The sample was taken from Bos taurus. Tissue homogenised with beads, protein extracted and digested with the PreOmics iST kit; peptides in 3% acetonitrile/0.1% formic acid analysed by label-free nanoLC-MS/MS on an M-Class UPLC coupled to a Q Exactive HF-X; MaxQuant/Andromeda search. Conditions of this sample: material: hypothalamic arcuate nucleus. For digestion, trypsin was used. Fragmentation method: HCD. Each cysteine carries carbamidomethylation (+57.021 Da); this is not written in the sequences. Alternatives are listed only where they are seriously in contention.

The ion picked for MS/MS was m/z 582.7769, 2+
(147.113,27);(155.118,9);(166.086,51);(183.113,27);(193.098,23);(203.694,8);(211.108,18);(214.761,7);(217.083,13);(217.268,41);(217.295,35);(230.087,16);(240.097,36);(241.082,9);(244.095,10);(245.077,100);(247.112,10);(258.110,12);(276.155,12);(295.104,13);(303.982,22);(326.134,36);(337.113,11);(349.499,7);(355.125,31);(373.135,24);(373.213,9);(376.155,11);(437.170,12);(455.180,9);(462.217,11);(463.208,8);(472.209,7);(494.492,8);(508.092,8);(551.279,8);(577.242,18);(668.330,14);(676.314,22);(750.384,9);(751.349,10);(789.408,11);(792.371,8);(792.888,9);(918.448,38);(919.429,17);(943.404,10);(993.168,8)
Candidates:
1. VM(ox)EIVDADEK (99%)
Chemical formula: C48H81N11O20S
Mass error: +1.1 ppm
Explained intensity: 21%
Bond coverage: 7 of 9
Source protein: FACT complex subunit (SUPT16H, A0AAA9T403)
Taxon: Bos taurus
Precursor neutral mass: 1163.539 Da
Annotated peaks:
y8	918.448
y1	147.113
b2-64	183.113
y6	676.314
y5	577.242
y2	276.155
y7	789.408
y4	462.217
b3	376.155
b2	247.112